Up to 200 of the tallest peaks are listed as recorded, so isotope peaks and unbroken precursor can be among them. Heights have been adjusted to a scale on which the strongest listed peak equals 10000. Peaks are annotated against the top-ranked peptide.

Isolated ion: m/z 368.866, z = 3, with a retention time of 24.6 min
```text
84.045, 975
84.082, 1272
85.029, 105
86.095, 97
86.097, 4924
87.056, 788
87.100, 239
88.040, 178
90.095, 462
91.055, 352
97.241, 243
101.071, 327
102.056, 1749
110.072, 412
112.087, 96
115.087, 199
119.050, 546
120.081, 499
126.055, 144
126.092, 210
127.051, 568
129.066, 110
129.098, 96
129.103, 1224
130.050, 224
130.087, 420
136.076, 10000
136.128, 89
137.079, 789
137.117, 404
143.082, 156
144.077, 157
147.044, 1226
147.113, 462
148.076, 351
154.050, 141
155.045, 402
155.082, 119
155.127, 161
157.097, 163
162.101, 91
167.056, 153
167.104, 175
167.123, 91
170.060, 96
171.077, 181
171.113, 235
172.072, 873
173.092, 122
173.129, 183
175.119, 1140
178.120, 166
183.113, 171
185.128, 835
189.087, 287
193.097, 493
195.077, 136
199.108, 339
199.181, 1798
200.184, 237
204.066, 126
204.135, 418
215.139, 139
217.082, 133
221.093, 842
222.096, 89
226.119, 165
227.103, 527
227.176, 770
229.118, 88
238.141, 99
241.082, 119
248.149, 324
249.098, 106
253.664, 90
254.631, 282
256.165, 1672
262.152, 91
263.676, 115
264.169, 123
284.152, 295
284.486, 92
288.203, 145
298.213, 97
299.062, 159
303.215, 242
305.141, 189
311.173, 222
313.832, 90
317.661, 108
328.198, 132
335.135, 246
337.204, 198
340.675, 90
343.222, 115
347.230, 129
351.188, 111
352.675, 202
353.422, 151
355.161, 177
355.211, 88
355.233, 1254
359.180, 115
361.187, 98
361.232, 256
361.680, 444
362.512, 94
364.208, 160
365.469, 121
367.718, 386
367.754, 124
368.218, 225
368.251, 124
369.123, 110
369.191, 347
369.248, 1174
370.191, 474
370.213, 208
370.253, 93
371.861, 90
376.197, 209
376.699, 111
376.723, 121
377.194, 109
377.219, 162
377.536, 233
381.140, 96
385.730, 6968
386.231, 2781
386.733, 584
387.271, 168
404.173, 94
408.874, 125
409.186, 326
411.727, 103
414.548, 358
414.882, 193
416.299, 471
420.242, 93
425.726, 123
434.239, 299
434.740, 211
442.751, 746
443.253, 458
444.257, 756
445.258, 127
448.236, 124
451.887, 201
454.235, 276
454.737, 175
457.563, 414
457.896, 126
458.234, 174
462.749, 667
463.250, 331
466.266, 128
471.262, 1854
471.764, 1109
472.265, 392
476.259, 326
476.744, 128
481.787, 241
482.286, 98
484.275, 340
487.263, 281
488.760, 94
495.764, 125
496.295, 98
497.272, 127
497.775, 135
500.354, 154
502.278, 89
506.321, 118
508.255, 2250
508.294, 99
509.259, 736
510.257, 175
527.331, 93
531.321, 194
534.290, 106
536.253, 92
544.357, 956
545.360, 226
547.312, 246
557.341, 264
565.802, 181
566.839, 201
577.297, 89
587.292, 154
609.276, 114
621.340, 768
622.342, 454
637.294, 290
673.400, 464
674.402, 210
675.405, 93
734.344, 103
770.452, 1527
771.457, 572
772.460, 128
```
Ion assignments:
mz,ion
84.045,immonium E-H2O
84.082,immonium K-NH3
86.097,immonium L/I
87.056,immonium N
87.100,immonium L/I iso1
101.071,immonium Q
102.056,immonium E
112.087,immonium R-NH3
136.076,immonium Y
137.079,immonium Y iso1
144.077,int(GN-CO)
172.072,int(GN)
175.119,y1
193.097,a2
199.108,int(PE-CO)
221.093,b2
222.096,b2 iso1
227.103,int(PE)
264.169,y4-NH3++
303.215,y2
328.198,y5-H2O++
335.135,b3
337.204,y5++
355.161,int(PEQ)
376.723,y6-H2O++
377.219,y6-NH3++
385.730,y6++
386.231,y6++ iso1
386.733,y6++ iso2
416.299,y3
434.239,y7-NH3++
434.740,y7-NH3++ iso1
442.751,y7++
443.253,y7++ iso1
462.749,y8-NH3++
463.250,y8-NH3++ iso1
471.262,y8++
471.764,y8++ iso1
472.265,y8++ iso2
527.331,y4-NH3
544.357,y4
545.360,y4 iso1
673.400,y5
674.402,y5 iso1
675.405,y5 iso2
770.452,y6
771.457,y6 iso1
772.460,y6 iso2
Candidates, best first:
  YGNPEQLKR - 0.99
PTMs: none
Bonds covered: 8 of 8
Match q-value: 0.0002
Order not shown by the fragments: none

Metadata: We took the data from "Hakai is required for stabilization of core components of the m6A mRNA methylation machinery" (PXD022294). Sample source (organism): Drosophila melanogaster. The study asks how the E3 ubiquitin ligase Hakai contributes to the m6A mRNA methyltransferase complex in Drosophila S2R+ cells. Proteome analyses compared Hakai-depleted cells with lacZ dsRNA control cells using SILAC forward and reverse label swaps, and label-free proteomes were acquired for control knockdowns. The sample: strain: S2R+; material: cells; silac mix: Hakai knockdown (heavy) vs lacZ control knockdown (light), forward. The proteins had been digested by trypsin. Instrument: Q Exactive Plus (fragmentation by HCD).